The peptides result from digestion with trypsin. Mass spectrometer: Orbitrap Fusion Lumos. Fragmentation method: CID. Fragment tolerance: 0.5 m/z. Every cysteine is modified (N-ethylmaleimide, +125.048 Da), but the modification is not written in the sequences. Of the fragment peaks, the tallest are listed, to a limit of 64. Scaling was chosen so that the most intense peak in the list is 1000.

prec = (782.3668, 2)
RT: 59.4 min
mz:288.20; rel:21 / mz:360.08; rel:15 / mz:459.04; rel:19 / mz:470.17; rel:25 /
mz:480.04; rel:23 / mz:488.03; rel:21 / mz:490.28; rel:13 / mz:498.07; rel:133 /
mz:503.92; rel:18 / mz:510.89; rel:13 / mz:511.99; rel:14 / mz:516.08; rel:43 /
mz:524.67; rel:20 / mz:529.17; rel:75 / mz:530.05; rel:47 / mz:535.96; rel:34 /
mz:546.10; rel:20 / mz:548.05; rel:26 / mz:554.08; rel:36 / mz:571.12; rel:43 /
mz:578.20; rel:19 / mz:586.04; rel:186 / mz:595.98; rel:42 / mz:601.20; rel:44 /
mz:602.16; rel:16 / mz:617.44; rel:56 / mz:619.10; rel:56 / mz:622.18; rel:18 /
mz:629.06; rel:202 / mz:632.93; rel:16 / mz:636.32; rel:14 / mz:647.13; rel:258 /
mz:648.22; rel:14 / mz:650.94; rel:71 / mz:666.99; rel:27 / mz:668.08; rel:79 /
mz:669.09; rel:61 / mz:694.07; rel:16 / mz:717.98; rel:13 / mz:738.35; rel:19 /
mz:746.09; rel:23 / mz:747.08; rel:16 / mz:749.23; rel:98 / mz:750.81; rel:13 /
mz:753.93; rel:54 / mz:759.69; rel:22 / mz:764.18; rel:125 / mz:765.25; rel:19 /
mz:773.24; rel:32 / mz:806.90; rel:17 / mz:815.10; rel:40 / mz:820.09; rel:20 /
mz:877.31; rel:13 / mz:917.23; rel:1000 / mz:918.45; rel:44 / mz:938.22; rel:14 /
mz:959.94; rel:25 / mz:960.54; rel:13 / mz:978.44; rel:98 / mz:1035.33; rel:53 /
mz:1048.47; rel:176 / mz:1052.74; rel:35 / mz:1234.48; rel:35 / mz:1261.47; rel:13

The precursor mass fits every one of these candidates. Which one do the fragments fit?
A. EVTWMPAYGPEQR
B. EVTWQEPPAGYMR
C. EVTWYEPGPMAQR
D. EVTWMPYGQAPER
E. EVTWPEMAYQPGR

Select A (EVTWMPAYGPEQR).

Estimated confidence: 99%
Annotation: 529.17 is y4, 586.04 is y5 +G, 749.23 is y6 +Y, 917.23 is y8 +PA, 1048.47 is y9 +M, 524.67 is y9++, 1234.48 is y10 +W, 668.08 is y11++ +T, 516.08 is b4, 647.13 is b5 +M, 815.10 is b7 +PA, 978.44 is b8 +Y, 1035.33 is b9 +G, 498.07 is b4-H2O, 629.06 is b5-H2O, 488.03 is a4, 619.10 is a5, 773.24 is prec-H2O++, 648.22 is b5 M+1